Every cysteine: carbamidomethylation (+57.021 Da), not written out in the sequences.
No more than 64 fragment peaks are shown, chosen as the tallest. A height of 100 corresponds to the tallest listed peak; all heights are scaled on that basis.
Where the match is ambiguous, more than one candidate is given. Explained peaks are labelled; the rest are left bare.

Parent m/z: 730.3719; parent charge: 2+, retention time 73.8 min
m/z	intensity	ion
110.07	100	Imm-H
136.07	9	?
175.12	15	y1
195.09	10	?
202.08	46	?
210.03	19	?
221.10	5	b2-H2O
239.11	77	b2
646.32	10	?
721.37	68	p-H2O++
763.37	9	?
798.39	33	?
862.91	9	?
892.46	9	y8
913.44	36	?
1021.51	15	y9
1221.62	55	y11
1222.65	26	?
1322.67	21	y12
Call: HTTVESSSLETIR (prob. 90%)
Mods: none | Molecular formula: C60H102N18O24 | Monoisotopic mass: 1458.7314 Da | Error: -1.5 ppm | Backbone bonds with an ion: 5 of 12 | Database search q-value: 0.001 | Measured neutral mass: 1458.729 Da | Order taken from the database: T3-V4, S6-I12

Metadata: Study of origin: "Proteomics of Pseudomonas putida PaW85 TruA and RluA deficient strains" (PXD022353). The sample derives from Pseudomonas putida KT2440. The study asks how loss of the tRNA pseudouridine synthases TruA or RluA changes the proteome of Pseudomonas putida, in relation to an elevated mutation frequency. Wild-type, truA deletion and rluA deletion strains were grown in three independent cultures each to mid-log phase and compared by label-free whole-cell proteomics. Sample details: strain: PaW85 (KT2440 isogenic); material: whole cells; genotype: rluA deletion; medium: M9 glucose + casamino acids; time: mid-log phase. The protease here was trypsin. Instrument used: LTQ Orbitrap XL.